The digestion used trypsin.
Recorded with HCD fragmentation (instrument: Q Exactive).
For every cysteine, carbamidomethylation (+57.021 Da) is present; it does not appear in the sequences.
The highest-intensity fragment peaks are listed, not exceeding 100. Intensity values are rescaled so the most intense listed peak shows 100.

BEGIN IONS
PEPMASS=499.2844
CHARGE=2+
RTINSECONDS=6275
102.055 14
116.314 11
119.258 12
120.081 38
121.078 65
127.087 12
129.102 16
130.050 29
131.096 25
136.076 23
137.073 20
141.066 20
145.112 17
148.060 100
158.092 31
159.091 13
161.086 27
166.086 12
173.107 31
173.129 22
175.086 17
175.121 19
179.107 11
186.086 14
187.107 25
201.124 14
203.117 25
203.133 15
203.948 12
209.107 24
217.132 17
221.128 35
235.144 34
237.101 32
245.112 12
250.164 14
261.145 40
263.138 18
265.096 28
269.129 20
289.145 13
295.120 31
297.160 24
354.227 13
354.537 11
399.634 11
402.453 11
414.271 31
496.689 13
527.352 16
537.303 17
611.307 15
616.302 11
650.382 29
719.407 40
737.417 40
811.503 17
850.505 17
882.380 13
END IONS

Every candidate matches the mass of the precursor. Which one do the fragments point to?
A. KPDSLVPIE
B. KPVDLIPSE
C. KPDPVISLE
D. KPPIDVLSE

Option: C; peptide: KPDPVISLE. Counting the matched b and y ions gives 4 for A, 2 for B, 6 for C and 3 for D.

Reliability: 98%
Annotation: 102.06 -> immonium E; 130.05 -> y1-H2O; 148.06 -> y1; 261.15 -> y2; 537.30 -> b5; 650.38 -> b6; 719.41 -> b7-H2O; 737.42 -> b7; 850.51 -> b8